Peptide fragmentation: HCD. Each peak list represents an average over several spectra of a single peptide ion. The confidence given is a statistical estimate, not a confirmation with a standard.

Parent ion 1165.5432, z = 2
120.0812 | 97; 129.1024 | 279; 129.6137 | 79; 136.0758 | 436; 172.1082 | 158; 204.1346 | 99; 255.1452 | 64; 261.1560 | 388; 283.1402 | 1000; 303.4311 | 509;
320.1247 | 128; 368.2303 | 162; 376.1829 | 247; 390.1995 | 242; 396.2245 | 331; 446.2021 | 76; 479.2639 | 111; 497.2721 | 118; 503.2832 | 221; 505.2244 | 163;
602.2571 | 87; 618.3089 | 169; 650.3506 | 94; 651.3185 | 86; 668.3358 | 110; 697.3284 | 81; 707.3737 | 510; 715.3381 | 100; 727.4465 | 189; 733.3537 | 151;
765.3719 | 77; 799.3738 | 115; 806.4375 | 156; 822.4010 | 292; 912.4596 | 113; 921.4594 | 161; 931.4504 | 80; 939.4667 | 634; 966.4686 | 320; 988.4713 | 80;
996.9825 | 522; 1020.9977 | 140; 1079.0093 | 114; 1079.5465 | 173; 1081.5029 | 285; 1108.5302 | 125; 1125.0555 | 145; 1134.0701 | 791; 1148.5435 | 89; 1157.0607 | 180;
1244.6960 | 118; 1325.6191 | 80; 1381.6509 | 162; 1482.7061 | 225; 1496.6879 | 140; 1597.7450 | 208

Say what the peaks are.
- y4, 376.1829
- y5, 505.2244
- y6, 618.3089
- y7, 765.3719
- y8, 822.4010
- y9, 921.4594
- y10, 1081.5029
- y12, 1325.6191
- y14, 1496.6879
- y15, 1597.7450
- y15^2, 799.3738
- y19^2, 996.9825
- b7, 733.3537
- b3-H2O, 320.1247
- b6-H2O, 602.2571
- b7-H2O, 715.3381
- PGQ internal, 283.1402
- FLE internal, 390.1995
- PGQI internal, 396.2245
- YPGQ internal, 446.2021
- PGQIT internal, 497.2721
- imm(F), 120.0812
- imm(Y), 136.0758

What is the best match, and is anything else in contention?
SSYPGQITGNMIC[Carbamidomethyl]VGFLEGGKD, probability 0.99